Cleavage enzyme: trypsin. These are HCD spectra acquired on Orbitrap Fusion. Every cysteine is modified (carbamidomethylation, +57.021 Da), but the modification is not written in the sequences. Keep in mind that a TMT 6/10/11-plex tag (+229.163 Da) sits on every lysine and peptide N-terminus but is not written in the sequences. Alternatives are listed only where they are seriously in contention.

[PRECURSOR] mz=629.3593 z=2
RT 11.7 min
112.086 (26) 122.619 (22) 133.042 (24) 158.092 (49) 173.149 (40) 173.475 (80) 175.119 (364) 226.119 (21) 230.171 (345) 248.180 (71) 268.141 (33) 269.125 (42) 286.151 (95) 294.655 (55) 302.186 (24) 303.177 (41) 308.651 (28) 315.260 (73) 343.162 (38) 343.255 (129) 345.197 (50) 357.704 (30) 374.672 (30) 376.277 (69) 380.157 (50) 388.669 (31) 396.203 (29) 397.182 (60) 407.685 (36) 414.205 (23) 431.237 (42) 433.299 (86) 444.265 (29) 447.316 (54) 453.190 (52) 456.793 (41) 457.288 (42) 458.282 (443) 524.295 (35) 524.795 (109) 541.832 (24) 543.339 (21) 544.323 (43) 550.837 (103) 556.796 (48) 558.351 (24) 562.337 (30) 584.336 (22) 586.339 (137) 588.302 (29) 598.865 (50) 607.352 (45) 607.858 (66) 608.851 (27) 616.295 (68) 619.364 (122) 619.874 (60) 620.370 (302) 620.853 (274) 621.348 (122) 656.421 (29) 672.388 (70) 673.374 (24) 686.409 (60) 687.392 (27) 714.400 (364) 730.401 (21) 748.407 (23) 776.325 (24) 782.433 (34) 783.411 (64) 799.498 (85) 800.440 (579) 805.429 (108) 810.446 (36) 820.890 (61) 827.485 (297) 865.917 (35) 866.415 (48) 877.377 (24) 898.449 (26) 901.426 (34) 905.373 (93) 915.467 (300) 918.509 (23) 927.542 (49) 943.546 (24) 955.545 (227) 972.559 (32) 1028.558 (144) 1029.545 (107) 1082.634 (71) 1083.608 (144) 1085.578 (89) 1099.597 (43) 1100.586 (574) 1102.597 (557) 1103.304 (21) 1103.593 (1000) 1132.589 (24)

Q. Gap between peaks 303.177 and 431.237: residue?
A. The gap equals 128.060 and corresponds to glutamine (Q), which has a residue mass of 128.059.

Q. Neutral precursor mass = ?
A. In daltons, 1256.704, from (m/z − 1.00728) × 2.

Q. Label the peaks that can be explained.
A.
112.09,imm R-NH3
158.09,y1-NH3
175.12,y1
230.17,tag ion
286.15,y2-NH3
303.18,y2
315.26,a1
343.26,b1
431.24,y3
458.28,b2
544.32,y4
558.35,a3
586.34,b3
620.85,precursor-NH3^2+
686.41,a4
714.40,b4
783.41,y6-NH3
800.44,y6
827.49,b5
898.45,y7-NH3
915.47,y7
955.55,b6
1083.61,b7

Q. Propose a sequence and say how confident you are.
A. LDQQLQQR
Conf.: 99%

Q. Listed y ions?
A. y1, y2, y3, y4, y6 and y7.